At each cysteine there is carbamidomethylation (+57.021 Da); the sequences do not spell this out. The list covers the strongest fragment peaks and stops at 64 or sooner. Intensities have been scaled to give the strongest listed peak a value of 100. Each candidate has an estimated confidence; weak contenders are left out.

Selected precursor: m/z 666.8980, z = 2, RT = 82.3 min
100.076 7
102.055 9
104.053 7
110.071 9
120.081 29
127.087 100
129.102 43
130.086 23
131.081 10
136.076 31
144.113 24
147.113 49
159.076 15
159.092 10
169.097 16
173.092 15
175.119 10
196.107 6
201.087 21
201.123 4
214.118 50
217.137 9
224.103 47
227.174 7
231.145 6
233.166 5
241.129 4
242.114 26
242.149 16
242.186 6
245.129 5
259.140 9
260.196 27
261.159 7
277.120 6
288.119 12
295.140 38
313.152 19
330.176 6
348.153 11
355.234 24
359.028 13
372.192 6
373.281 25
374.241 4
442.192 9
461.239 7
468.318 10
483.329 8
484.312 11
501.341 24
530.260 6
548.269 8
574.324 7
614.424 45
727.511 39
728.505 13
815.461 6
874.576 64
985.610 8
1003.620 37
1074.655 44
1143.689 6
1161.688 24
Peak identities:
y1: 147.113
y2: 260.196
y3: 373.281
y4: 501.341
y5: 614.424
y6: 727.511
y7: 874.576
y8: 1003.620
y9: 1074.655
y10: 1161.688
b2: 259.140
b3: 330.176
y1-H2O: 129.102
y1-NH3: 130.086
y2-H2O: 242.186
y4-H2O: 483.329
y4-NH3: 484.312
y8-H2O: 985.610
y10-H2O: 1143.689
b2-H2O: 241.129
b2-NH3: 242.114
b3-NH3: 313.152
b4-NH3: 442.192
a1: 144.113
a2: 231.145
SA-CO internal: 131.081
SA internal: 159.076
AE-CO internal: 173.092
AE internal: 201.087
LL internal: 227.174
FL-CO internal: 233.166
LQ internal: 242.149
FL internal: 261.159
EF internal: 277.120
SAE internal: 288.119
AEF internal: 348.153
LLQ internal: 355.234
FLL internal: 374.241
AEFL internal: 461.239
LLQL internal: 468.318
imm. E: 102.055
imm. F: 120.081
Potential peptides:
1. K(carb)SAEFLLQLLK 85%
Modified residues: carbamylation on K1 | Elemental formula: C62H105N15O17 | Monoisotopic mass: 1331.7813 Da | Intensity explained: 66% | Backbone bonds with an ion: 10 of 10 | Protein match: Large ribosomal subunit protein uL22 (DPMN_110398, A0A9D4KBY9) | Protein's organism: Dreissena polymorpha | Observed mass: 1331.781 Da | Stretches of unproven order: none

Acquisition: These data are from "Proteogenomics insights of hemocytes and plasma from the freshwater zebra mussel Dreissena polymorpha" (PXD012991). Sample organism: Dreissena polymorpha. Peptides were generated by digestion with trypsin. What were the spectra measured on? Q Exactive.